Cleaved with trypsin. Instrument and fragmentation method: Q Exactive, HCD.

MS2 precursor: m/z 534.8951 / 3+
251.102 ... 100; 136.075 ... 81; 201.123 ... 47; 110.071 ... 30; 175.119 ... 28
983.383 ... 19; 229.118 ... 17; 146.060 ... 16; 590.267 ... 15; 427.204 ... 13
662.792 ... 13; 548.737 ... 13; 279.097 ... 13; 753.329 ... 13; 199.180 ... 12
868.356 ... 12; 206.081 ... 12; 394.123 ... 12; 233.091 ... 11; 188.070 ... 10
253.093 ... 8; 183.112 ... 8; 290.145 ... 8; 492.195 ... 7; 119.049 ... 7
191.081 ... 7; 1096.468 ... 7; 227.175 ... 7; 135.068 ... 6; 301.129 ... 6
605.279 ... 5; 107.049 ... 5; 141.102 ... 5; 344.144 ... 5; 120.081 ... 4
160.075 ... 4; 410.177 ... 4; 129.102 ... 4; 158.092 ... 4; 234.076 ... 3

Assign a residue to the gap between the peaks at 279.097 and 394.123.
It works out to 115.026, which fits aspartate (D) (residue mass 115.027).

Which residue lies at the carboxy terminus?
R, arginine.

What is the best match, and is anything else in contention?
DYDLLDDYYHDR (0.99)

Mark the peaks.
110.071: immonium H, 136.075: immonium Y, 158.092: y1-NH3, 175.119: y1, 199.180: internal LL-CO, 201.123: internal DL-CO, 227.175: internal LL, 229.118: internal DL, 251.102: a2, 253.093: internal HD, 279.097: b2, 290.145: y2, 301.129: internal YH, 344.144: internal LDD, 394.123: b3, 410.177: y3-NH3, 427.204: y3, 492.195: y7++, 548.737: y8++, 590.267: y4, 605.279: y9++, 662.792: y10++, 753.329: y5, 868.356: y6, 983.383: y7, 1096.468: y8

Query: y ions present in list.
y1, y2, y3, y4, y5, y6, y7, y8, y9 and y10.

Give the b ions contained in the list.
b2 and b3.

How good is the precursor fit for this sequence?
Error 0.0 ppm vs. calculated m/z 534.8951.

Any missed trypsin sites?
No missed cleavages.